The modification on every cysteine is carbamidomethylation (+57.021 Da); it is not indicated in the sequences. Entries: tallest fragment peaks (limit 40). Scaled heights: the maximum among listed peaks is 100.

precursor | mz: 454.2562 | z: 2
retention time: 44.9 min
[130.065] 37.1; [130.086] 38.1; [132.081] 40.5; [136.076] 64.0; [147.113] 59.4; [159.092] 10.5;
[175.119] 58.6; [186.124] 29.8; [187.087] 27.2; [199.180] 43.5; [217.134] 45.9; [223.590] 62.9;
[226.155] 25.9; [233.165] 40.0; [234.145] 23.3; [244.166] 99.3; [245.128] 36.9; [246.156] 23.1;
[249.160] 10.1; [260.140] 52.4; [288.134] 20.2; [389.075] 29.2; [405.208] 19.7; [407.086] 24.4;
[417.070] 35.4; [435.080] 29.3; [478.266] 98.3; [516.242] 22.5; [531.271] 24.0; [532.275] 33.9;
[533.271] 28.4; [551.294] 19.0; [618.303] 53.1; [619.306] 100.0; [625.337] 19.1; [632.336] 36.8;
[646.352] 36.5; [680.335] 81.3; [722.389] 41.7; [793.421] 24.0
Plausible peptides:
  GKPFPFSK, very strong
PTMs: none | Precursor mass error: +1.7 ppm | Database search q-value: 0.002 | From protein: Nuclear transport factor 2 domain-containing protein (KK1_025405, A0A151SD15) | Location: 158-165 | Precursor neutral mass: 906.498 Da | Order taken from the database: G1-K2, P5-F6
Fragment assignments: 130.086 y1-NH3; 147.113 y1; 186.124 b2; 234.145 y2; 478.266 y4; 625.337 y5; 722.389 y6

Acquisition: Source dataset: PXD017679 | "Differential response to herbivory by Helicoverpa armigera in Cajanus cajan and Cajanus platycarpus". Sample origin: Cajanus cajan. Experimental condition: material: leaf. Digestion of the proteins employed trypsin. MS used: Q Exactive HF.